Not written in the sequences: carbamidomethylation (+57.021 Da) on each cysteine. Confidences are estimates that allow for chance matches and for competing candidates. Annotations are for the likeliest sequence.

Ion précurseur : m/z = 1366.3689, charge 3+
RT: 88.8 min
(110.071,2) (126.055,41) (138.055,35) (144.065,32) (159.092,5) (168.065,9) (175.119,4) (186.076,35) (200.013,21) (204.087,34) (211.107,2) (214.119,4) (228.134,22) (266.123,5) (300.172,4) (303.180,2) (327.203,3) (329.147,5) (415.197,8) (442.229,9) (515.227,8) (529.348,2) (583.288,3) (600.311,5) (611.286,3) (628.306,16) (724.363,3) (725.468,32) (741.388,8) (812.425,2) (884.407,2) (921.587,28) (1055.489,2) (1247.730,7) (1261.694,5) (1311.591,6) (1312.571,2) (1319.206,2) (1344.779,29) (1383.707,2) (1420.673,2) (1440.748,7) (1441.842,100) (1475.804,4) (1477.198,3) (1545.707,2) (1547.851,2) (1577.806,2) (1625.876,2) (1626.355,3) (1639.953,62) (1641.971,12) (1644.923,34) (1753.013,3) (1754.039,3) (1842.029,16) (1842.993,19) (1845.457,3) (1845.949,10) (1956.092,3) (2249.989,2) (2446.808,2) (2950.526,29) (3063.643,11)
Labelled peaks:
| m/z | ion |
|---|---|
| 110.071 | H immonium |
| 138.055 | HexNAc fragment oxonium |
| 144.065 | HexNAc fragment oxonium |
| 159.092 | W immonium |
| 168.065 | HexNAc-2H2O oxonium |
| 175.119 | y1 |
| 186.076 | HexNAc-H2O oxonium |
| 204.087 | HexNAc oxonium |
| 211.107 | b2-NH3 |
| 214.119 | int NV |
| 228.134 | b2 |
| 266.123 | int GAH |
| 300.172 | int WL |
| 303.180 | y2 |
| 327.203 | b3 |
| 329.147 | int NVD |
| 415.197 | int DWL |
| 442.229 | b4 |
| 515.227 | int NVDW |
| 529.348 | y4 |
| 600.311 | a5 |
| 611.286 | b5-NH3 |
| 628.306 | b5 |
| 724.363 | b6-NH3 |
| 725.468 | y6 |
| 741.388 | b6 |
| 812.425 | b7 |
| 921.587 | y8 |
| 1247.730 | y11 |
| 1261.694 | y24++ |
| 1344.779 | y12 |
| 1441.842 | y13 |
| 1475.804 | y28++ |
| 1545.707 | b14 |
| 1639.953 | y15 |
| 1753.013 | y16 |
| 1845.949 | Y0++ |
| 2950.526 | y28 |
| 3063.643 | y29 |
Top candidate: INVDWLANENGATFQGAHLPTPPPTQPVPVLIQR and O-linked sugar of composition HexNAc2 (+406.159 Da), position not fixed by the fragments
Confidence: 90%
Neutral mass: 4096.085 Da

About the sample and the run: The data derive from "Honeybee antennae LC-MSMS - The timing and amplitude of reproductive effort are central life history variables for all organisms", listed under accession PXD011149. Sample source (organism): Apis mellifera. Digestion enzyme: trypsin. Instrument = Q Exactive.